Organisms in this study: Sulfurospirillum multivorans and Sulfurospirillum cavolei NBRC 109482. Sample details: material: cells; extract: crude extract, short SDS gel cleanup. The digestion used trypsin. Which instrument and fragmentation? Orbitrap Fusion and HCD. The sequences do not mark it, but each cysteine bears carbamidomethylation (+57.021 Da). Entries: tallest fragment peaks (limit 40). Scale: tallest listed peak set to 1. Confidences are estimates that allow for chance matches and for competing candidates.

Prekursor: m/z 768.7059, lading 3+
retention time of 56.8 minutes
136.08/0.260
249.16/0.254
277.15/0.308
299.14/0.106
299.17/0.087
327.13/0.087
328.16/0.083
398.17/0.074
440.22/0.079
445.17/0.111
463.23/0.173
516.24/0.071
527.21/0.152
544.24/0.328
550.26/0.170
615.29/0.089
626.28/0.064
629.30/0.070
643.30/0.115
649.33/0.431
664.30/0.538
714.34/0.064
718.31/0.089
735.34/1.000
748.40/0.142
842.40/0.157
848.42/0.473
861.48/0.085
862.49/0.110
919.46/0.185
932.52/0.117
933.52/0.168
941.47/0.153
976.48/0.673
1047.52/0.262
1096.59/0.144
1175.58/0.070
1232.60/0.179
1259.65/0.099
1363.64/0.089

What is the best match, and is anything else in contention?
1. SENNVVAGAVMGGAAGAIANSGSSGR - 99%

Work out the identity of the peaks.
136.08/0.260 [unknown]
249.16/0.254 [unknown]
277.15/0.308 [unknown]
299.14/0.106 [unknown]
299.17/0.087 [internal-IAN]
327.13/0.087 [unknown]
328.16/0.083 [internal-NNV]
398.17/0.074 [unknown]
440.22/0.079 [unknown]
445.17/0.111 [b4]
463.23/0.173 [y5]
516.24/0.071 [a5]
527.21/0.152 [b5-NH3]
544.24/0.328 [b5]
550.26/0.170 [y6]
615.29/0.089 [unknown]
626.28/0.064 [b6-NH3]
629.30/0.070 [unknown]
643.30/0.115 [b6]
649.33/0.431 [unknown]
664.30/0.538 [y7]
714.34/0.064 [b7]
718.31/0.089 [y8-NH3]
735.34/1.000 [y8]
748.40/0.142 [unknown]
842.40/0.157 [b9]
848.42/0.473 [y9]
861.48/0.085 [unknown]
862.49/0.110 [unknown]
919.46/0.185 [y10]
932.52/0.117 [unknown]
933.52/0.168 [unknown]
941.47/0.153 [b10]
976.48/0.673 [y11]
1047.52/0.262 [y12]
1096.59/0.144 [unknown]
1175.58/0.070 [y14]
1232.60/0.179 [y15]
1259.65/0.099 [unknown]
1363.64/0.089 [y16]

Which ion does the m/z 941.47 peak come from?
Assignment for m/z 941.47: b10, i.e. the first 10 residues (SENNVVAGAV), charge 1+.

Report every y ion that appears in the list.
y5, y6, y7, y8, y9, y10, y11, y12, y14, y15 and y16.

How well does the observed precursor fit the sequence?
The theoretical m/z is 768.7047, which gives an error of +1.5 ppm.